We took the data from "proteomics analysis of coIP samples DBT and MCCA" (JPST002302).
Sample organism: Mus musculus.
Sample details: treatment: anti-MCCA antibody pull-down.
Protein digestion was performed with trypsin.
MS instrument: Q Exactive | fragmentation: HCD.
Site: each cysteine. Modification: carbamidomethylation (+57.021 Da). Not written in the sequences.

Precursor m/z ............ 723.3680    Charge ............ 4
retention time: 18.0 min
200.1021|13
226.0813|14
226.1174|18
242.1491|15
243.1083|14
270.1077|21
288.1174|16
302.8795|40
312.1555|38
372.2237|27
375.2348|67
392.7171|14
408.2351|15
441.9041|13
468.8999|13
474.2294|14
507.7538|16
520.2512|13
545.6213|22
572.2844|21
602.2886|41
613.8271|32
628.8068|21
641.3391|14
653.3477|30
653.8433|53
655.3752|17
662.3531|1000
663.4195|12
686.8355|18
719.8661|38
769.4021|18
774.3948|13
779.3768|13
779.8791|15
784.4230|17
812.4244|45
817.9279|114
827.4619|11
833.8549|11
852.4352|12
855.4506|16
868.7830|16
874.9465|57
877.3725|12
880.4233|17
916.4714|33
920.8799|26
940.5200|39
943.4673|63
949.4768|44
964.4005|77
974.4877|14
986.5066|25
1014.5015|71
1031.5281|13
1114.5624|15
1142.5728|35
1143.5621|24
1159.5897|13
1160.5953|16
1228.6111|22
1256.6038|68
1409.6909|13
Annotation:
200.10 → internal-AQ
243.11 → internal-QN
270.11 → b3-H2O
288.12 → b3
312.16 → internal-PVD
375.23 → y3
408.24 → internal-PPGR
441.90 → y12+++
507.75 → b10++
545.62 → y15+++
602.29 → b6
613.83 → y11++
628.81 → b12++
653.35 → y12-H2O++
653.84 → y12-NH3++
662.35 → y12++
719.87 → y13++
769.40 → y14++
812.42 → b8
817.93 → y15++
874.95 → y16++
916.47 → y8
943.47 → b9
974.49 → y18++
986.51 → a10
1014.50 → b10
1228.61 → a12
1256.60 → b12
Top hit: ASEASRPIMAQNPVDPPGRPEVTDVTR
Conf.: very strong
Calculated mass: 2889.4403 Da; Mass error: +0.9 ppm; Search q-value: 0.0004; Organism: Mus musculus; Measured neutral mass: 2889.443 Da; Order taken from the database: A1-E3, A4-R6, P7-I8, P17-R19, P20-D24, V25-R27